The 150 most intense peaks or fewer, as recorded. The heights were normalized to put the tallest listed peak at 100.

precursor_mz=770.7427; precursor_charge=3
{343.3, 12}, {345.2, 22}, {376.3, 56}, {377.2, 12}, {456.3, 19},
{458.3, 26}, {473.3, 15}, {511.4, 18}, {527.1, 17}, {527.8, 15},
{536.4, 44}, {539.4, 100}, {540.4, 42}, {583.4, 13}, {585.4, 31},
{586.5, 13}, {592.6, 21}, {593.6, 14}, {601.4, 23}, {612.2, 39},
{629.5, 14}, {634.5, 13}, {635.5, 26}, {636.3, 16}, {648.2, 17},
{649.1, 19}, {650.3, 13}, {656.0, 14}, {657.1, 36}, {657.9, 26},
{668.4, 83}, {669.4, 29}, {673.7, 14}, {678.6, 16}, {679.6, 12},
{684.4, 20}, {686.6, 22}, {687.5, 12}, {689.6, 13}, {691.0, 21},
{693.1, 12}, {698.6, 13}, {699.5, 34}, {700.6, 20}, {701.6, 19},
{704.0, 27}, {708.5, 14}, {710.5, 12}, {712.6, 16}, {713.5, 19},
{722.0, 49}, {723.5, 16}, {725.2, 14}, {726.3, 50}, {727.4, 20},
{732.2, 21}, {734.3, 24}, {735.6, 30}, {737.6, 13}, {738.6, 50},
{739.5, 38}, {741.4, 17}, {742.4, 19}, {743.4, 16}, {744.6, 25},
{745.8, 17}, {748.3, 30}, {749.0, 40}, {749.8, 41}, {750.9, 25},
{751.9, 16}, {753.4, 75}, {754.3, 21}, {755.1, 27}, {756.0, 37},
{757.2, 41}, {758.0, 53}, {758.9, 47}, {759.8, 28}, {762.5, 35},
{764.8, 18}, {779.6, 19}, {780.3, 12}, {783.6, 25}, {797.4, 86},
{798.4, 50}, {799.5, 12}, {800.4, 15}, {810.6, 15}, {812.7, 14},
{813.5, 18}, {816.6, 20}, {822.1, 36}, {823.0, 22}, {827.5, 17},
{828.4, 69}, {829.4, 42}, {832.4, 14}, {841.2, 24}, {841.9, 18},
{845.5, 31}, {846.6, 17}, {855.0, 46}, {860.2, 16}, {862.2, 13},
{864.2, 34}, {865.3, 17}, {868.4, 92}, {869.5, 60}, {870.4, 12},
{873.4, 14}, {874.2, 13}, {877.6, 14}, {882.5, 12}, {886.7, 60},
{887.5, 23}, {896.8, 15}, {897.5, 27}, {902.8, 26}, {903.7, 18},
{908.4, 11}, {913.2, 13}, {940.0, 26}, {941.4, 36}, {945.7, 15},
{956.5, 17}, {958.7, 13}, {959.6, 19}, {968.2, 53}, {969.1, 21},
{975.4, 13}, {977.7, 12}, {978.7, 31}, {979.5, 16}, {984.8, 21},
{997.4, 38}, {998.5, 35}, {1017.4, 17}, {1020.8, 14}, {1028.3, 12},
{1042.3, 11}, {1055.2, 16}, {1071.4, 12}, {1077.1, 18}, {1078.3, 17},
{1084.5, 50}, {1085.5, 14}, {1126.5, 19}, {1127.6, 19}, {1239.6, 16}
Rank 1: ILENEK(tmt)DLEEAEEYK(tmt)
Probability: 99%
Modifications: a TMT 6/10/11-plex tag on K6 and a TMT 6/10/11-plex tag on K15 | Precursor error: +0.8 ppm | Explained intensity: 25% | Bonds covered: 9 of 14 | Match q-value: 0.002 | Protein: Tubulin-specific chaperone A (TBCA, O75347) | Organism: Homo sapiens
Annotation: 376.3 is y1, 377.2 is y1 iso1, 536.4 is b7²⁺, 539.4 is y2, 540.4 is y2 iso1, 668.4 is y3, 669.4 is y3 iso1, 722.0 is b10²⁺, 797.4 is y4, 798.4 is y4 iso1, 822.1 is b12²⁺, 868.4 is y5, 869.5 is y5 iso1, 886.7 is b13²⁺, 956.5 is b6, 968.2 is b14²⁺, 979.5 is y6-H2O, 997.4 is y6, 1126.5 is y7, 1239.6 is y8

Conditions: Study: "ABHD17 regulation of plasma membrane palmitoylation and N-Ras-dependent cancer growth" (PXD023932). Source organism: Homo sapiens. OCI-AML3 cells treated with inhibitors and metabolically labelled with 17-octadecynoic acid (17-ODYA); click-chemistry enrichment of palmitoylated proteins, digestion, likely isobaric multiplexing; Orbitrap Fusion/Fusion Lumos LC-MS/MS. Sample conditions: strain: OCI-AML3; material: cells. For digestion, trypsin was used. Ion dissociation was performed by CID. Fragment masses are of low resolution, good to about 0.5 m/z.